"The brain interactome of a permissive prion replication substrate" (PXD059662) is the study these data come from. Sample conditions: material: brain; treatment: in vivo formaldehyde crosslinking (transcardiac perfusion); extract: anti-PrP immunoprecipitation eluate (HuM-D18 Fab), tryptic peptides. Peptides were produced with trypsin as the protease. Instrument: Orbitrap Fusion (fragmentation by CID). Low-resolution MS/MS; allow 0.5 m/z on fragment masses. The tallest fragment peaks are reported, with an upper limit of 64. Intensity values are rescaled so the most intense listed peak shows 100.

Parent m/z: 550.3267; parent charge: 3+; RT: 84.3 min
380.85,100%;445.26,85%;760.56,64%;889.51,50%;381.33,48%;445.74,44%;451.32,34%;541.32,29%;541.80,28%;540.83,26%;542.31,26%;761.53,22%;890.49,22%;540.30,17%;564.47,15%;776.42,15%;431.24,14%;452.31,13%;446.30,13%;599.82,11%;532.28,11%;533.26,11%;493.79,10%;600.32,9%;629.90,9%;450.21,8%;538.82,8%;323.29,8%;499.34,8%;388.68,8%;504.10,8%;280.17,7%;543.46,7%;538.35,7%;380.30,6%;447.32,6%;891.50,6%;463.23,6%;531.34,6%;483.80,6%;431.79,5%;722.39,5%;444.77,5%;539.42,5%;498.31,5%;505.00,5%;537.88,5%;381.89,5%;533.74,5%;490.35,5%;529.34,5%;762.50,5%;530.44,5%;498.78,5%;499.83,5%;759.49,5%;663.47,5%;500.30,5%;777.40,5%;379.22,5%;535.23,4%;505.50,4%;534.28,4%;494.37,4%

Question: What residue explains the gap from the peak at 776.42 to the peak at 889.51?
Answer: The gap amounts to 113.09; the matching residue is leucine or isoleucine (L/I) at residue mass 113.08.

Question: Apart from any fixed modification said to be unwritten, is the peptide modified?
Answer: Yes. Reportable: an iTRAQ 8-plex tag on the N-terminus and an iTRAQ 8-plex tag on K10.

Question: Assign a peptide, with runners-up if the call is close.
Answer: (itraq8)-GGQDNIPVLK(itraq8) [very high]

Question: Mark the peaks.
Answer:
| m/z | ion |
|---|---|
| 451.32 | y1 |
| 564.47 | y2 |
| 663.47 | y3 |
| 760.56 | y4 |
| 380.85 | y4^2+ |
| 776.42 | b5 |
| 388.68 | b5^2+ |
| 889.51 | b6 |
| 445.26 | b6^2+ |
| 493.79 | b7^2+ |
| 599.82 | b9^2+ |
| 529.34 | b3-H2O |
| 452.31 | y1 isotope |
| 761.53 | y4 isotope |
| 777.40 | b5 isotope |
| 890.49 | b6 isotope |

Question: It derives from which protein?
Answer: Sodium/potassium-transporting ATPase subunit alpha-3 (Atp1a3, Q6PIC6), residues 425 to 434.

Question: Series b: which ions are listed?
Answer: b5, b6, b7 and b9.